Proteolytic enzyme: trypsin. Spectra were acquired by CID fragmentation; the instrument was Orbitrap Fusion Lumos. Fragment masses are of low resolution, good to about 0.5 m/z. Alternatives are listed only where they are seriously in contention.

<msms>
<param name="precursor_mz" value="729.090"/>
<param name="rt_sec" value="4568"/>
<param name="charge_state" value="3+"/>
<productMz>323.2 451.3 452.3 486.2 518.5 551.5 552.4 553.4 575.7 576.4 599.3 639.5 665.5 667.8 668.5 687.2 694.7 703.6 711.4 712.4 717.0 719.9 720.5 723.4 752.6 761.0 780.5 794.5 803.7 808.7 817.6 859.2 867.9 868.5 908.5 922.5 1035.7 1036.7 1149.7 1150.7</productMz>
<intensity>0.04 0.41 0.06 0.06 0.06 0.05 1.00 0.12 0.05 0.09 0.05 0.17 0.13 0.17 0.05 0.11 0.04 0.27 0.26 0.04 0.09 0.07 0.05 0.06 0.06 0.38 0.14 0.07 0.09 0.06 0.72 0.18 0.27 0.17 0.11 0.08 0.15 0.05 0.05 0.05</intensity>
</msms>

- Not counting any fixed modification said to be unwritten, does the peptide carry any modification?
  Yes, report a TMTpro tag on the N-terminus and a TMTpro tag on K15.

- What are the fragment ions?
  451.3 [y_1]; 452.3 [y_1 iso1]; 518.5 [b_7++]; 552.4 [y_2]; 553.4 [y_2 iso1]; 576.4 [b_3]; 639.5 [b_9++]; 665.5 [y_3]; 667.8 [b_10++]; 703.6 [b_11++]; 761.0 [b_12++]; 780.5 [y_4]; 794.5 [b_5]; 808.7 [b_13-H2O++]; 817.6 [b_13++]; 859.2 [b_14-H2O++]; 867.9 [b_14++]; 908.5 [y_6]; 922.5 [b_6]; 1035.7 [b_7]; 1149.7 [b_8]

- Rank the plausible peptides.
  (tmtpro)-SALFAQINQGADITK(tmtpro), near certain

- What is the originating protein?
  Adenylyl cyclase-associated protein (capt, Q9VPX6), residues 567 to 581.